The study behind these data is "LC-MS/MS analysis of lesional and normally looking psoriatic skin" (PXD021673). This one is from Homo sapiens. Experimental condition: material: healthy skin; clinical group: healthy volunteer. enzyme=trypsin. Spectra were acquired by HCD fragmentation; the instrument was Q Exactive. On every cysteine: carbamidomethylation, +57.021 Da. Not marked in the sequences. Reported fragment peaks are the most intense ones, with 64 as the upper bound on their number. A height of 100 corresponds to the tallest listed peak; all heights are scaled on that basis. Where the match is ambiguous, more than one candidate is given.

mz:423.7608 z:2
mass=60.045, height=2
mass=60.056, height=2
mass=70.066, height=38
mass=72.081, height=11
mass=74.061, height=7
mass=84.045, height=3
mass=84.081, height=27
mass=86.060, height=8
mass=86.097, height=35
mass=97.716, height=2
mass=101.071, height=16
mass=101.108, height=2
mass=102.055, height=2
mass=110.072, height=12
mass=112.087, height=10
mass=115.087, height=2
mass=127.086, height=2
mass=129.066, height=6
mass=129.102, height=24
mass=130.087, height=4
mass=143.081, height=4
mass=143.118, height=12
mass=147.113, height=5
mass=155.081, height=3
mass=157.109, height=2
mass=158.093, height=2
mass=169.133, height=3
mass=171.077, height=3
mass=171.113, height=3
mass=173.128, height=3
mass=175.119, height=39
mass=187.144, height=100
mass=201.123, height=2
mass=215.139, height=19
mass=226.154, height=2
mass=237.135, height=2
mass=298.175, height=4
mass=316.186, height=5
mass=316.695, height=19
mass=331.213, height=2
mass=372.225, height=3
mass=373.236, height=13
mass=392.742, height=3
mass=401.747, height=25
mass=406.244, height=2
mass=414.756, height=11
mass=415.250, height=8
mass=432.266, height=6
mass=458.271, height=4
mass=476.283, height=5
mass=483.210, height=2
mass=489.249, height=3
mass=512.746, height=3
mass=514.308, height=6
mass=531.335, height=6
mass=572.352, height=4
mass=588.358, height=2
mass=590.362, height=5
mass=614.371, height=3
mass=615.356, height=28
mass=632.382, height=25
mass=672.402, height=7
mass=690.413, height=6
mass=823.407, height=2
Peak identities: 175.119 = y1, 432.266 = y3, 531.335 = y4, 632.382 = y5, 316.695 = y5^2, 373.236 = y6^2, 215.139 = b2, 316.186 = b3, 415.250 = b4, 672.402 = b6, 157.109 = y1-18, 158.093 = y1-17, 514.308 = y4-17, 614.371 = y5-18, 615.356 = y5-17, 298.175 = b3-18, 74.061 = a1, 187.144 = a2, 414.756 = p-18^2, 173.128 = internal-TV-28, 201.123 = internal-TV, 458.271 = internal-TVTR, 72.081 = immonium V, 86.097 = immonium L/I, 112.087 = immonium R-17
Assignment: TITVTRR, near certain, 99%
PTMs: none; Formula: C35H67N13O11; Intensity explained: 60%; Bond coverage: 5 of 6; From protein: Neuroblast differentiation-associated protein AHNAK (AHNAK, Q09666); Protein positions: 150-156; Protein's organism: Homo sapiens; Order not shown by the fragments: T5-R6